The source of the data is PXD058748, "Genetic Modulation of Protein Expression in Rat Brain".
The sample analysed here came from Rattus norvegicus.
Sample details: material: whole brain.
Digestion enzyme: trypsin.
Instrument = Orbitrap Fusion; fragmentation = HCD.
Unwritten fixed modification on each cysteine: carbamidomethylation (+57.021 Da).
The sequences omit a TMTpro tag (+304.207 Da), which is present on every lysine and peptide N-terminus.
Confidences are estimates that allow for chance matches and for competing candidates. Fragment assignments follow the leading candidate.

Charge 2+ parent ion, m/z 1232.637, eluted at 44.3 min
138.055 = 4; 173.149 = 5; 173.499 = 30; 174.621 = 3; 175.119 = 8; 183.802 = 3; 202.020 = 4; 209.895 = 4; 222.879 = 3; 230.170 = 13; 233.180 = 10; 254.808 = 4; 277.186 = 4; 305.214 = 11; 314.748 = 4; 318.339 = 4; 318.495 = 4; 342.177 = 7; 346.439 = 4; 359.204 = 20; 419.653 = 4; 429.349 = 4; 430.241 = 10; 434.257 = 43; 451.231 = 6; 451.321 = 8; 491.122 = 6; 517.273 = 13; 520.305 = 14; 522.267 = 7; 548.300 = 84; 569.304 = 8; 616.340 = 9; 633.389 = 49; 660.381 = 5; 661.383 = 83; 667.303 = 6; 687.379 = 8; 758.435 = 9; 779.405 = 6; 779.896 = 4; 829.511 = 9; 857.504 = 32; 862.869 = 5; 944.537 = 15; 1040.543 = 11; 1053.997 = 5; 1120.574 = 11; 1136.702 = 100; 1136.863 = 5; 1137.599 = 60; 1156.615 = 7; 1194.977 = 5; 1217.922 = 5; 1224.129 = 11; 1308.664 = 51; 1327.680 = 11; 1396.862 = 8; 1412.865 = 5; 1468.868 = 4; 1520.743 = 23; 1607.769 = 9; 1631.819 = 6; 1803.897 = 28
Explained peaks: [(175.119, "y1 +R"), (359.204, "y3 +PS"), (430.241, "y4 +A"), (517.273, "y5 +S"), (616.340, "y6 +V"), (687.379, "y7 +A"), (1040.543, "y10 +PQQ"), (1137.599, "y11 +P"), (569.304, "y11^2"), (1308.664, "y13 +GN"), (1520.743, "y15 +PD"), (1607.769, "y16 +S"), (1803.897, "y18 +PV"), (434.257, "b1 +E"), (548.300, "b2 +N"), (661.383, "b3 +L"), (758.435, "b4 +P"), (857.504, "b5 +V"), (944.537, "b6 +S"), (1156.615, "b8 +PD"), (1327.680, "b10 +GN"), (342.177, "y3-17"), (1120.574, "y11-17"), (1631.819, "b13-18"), (520.305, "a2"), (633.389, "a3"), (829.511, "a5"), (1224.129, "parent-17^2"), (451.231, "int. PPQQ"), (522.267, "int. PPQQA"), (305.214, "intact tag")]
Proposed peptide: ENLPVSPDGNPPQQAVSAPSR (99%)
Matched intensity: 70%; Backbone bonds with an ion: 15 of 20; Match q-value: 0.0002; Protein match: Tumor protein p53 binding protein, 2 (Tp53bp2, A0A8I6AMB5); Organism: Rattus norvegicus; Measured neutral mass: 2463.259 Da